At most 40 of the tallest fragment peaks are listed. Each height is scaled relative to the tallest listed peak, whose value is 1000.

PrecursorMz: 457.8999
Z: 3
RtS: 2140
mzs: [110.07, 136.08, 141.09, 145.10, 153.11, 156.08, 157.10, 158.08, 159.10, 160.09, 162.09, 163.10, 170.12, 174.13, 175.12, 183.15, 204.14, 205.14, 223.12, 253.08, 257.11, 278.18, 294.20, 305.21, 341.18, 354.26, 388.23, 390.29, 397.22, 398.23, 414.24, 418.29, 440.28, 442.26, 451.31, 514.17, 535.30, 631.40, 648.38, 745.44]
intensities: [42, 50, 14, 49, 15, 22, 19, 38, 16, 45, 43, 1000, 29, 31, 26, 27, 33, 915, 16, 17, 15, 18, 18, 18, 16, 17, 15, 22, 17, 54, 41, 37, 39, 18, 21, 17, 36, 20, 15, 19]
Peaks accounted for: y1 +R = 175.12, y3 +VN = 388.23, y4 +F = 535.30, y5 +L = 648.38, y6 +P = 745.44, b4 = 514.17, imm(H) = 110.07
Possible identities:
* C[Carbamidomethyl]ESHIPLFVNR (85%)
Chemical formula: C60H94N18O17S
Theoretical neutral mass: 1370.6765 Da
Precursor mass error: +1.0 ppm
Matched intensity: 6%
Bond coverage: 6 of 10
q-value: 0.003
Source protein: Transmembrane 9 superfamily member (C7M84_013573, A0A423SVY9)
Protein positions: 66-76
Taxon: Penaeus vannamei
Residues whose order the peaks leave open: C1-H4, V9-N10

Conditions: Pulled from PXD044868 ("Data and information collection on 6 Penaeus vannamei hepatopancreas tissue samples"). Organism(s): Penaeus vannamei. Conditions of this sample: material: hepatopancreas; treatment: white spot syndrome virus infection; time: 12 h post infection. Proteolysis was carried out with trypsin. What were the spectra measured on? Q Exactive HF.